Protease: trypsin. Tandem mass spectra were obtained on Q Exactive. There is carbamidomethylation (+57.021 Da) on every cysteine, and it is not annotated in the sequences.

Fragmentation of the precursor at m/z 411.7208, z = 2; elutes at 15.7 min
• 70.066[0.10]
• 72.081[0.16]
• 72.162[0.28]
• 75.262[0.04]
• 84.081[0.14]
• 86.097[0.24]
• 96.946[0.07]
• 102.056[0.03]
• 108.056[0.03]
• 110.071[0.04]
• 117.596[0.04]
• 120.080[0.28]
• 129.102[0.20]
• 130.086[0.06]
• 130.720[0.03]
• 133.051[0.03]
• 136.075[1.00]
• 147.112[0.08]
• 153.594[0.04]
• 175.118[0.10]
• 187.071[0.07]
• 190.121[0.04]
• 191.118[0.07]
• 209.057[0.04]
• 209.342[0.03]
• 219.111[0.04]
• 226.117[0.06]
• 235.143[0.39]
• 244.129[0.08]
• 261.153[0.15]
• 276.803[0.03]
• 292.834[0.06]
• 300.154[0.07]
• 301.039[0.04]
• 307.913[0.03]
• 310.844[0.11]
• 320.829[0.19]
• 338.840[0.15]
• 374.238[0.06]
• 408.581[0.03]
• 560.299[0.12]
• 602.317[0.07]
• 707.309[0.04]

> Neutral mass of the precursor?
The value is 821.427 Da, the product of (m/z − 1.00728) and 2.

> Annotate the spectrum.
* 147.11 = y1 +K
* 261.15 = y2 +N
* 374.24 = y3 +L
* 560.30 = y5 +GE
* 129.10 = y1-H2O
* 130.09 = y1-NH3
* 244.13 = y2-NH3
* 235.14 = a2
* 187.07 = internal GE
* 300.15 = internal GEL
* 72.08 = imm. V
* 84.08 = imm. K-NH3
* 86.10 = imm. L/I
* 102.06 = imm. E
* 136.08 = imm. Y

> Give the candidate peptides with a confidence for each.
YVGELNK
Conf.: 95%

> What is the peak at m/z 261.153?
m/z 261.153 represents y2, namely the last 2 residues (NK), charge 1+.

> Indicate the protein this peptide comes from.
Glycosyltransferase 2-like domain-containing protein (NITMOv2_3506, A0A0K2GG16), residues 294 to 300.